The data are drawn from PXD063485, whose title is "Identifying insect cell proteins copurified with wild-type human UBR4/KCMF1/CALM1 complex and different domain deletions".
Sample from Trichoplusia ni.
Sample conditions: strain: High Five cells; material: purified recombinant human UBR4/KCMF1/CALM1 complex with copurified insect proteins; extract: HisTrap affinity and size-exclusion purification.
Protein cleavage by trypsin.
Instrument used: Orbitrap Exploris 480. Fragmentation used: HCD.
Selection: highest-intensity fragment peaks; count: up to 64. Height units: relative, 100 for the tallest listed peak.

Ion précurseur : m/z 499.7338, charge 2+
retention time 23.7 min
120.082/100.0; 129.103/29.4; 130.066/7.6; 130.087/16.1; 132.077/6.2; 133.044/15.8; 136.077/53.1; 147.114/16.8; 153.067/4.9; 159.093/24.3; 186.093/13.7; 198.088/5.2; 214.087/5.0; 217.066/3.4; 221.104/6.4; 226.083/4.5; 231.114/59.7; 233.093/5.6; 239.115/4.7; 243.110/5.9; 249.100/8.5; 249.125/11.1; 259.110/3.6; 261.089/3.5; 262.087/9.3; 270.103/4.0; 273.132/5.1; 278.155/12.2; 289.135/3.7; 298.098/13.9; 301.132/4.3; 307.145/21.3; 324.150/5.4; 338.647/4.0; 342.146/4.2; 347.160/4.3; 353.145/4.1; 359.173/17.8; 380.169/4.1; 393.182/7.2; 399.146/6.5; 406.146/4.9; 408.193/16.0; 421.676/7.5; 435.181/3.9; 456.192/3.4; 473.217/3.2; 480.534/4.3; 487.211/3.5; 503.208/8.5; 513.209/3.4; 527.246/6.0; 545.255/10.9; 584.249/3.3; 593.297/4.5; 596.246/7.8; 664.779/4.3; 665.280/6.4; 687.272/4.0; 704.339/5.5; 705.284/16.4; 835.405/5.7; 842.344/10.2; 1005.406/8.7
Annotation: y1+ = 147.114, y2+ = 278.155, y3+ = 393.182, y5+ = 593.297, y7+ = 835.405, y1-H2O+ = 129.103, y1-NH3+ = 130.087, y6-NH3+ = 704.339, b2-NH3+ = 261.089, Y immonium = 136.077
Assignment: YNQSIDMK (99%)
PTMs: none
Formula: C42H67N11O15S
Precursor mass error: -0.8 ppm
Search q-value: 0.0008
Taxon: Trichoplusia ni
Observed mass: 997.453 Da
Order not shown by the fragments: N2-Q3, S4-I5